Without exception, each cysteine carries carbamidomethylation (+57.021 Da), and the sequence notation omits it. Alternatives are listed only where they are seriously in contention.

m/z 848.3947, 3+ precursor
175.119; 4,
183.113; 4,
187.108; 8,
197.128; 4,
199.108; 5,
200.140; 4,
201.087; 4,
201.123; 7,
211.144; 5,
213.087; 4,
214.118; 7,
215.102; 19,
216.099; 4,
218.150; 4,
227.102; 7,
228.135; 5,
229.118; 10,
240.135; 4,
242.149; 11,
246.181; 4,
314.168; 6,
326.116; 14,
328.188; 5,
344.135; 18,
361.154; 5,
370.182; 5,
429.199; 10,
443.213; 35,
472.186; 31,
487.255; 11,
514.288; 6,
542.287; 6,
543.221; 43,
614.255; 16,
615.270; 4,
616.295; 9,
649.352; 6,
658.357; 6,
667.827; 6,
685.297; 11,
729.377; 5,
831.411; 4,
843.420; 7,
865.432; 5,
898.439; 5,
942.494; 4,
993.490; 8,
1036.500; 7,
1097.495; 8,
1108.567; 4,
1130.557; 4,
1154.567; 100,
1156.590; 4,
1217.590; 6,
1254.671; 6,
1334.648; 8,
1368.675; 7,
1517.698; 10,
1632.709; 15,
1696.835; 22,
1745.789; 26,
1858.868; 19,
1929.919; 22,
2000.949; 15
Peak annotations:
m/z 246.18: y2 +VK
m/z 649.35: y6
m/z 865.43: y8 +TD
m/z 993.49: y9 +Q
m/z 1130.56: y10 +H
m/z 1217.59: y11 +S
m/z 1517.70: y14 +AND
m/z 1632.71: y15 +D
m/z 1745.79: y16 +L
m/z 1858.87: y17 +I
m/z 1929.92: y18 +A
m/z 2000.95: y19 +A
m/z 1036.50: y20^2 +A
m/z 361.15: b3 +CSL
m/z 472.19: b4 +Q[Ammonia-loss]
m/z 543.22: b5 +A
m/z 614.26: b6 +A
m/z 685.30: b7 +A
m/z 214.12: int(AAA)
Top hit: CSLQ[Ammonia-loss]AAAILDANDSHQTDTSSQVK [toss-up, 55%]
Measured neutral mass: 2542.162 Da

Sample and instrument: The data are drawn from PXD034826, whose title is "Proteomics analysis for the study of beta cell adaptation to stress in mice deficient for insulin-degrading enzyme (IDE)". The specimen is from Mus musculus. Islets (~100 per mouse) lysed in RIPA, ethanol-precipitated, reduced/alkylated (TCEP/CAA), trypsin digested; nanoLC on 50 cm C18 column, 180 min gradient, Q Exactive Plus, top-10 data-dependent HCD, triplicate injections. Experimental condition: strain: NOD; material: pancreatic islets. enzyme=trypsin. Multiply charged fragments may be listed at their singly charged m/z, since the data were charge-deconvoluted.